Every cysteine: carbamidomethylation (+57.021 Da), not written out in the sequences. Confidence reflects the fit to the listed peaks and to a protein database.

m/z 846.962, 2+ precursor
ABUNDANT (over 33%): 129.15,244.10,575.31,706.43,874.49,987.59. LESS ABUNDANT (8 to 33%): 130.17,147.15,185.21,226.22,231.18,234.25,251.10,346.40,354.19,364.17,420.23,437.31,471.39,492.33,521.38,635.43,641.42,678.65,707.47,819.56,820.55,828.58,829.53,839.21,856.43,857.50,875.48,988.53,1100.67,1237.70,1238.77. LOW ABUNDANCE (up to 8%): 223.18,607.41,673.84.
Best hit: VLDKHLIPAANTGESK
Match confidence: 99%
Other contenders: none close
Calculated monoisotopic mass: 1691.9206 Da
Intensity explained: 63%
Precursor neutral mass: 1691.909 Da
Peptide ends: one end was not made by the enzyme
Peak assignments: y1 at 147.15 | y2 at 234.25 | y4 at 420.23 | y5 at 521.38 | y6 at 635.43 | y7 at 706.43 | y9 at 874.49 | y10 at 987.59 | y11 at 1100.67 | y12 at 1237.70 | b7 at 819.56 | y1-H2O at 129.15 | y9-H2O at 856.43 | b5-H2O at 575.31 | a2 at 185.21 | y7 13C at 707.47 | b7 13C at 820.55 | y9 13C at 875.48 | y10 13C at 988.53

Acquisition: Derived from Rattus norvegicus. Sample details: material: cortical neuron lysate; time: 7 days in vitro; extract: GST-14-3-3 epsilon pull-down. enzyme=trypsin. What were the spectra measured on? Orbitrap Fusion. Fragment masses are of low resolution, good to about 0.5 m/z.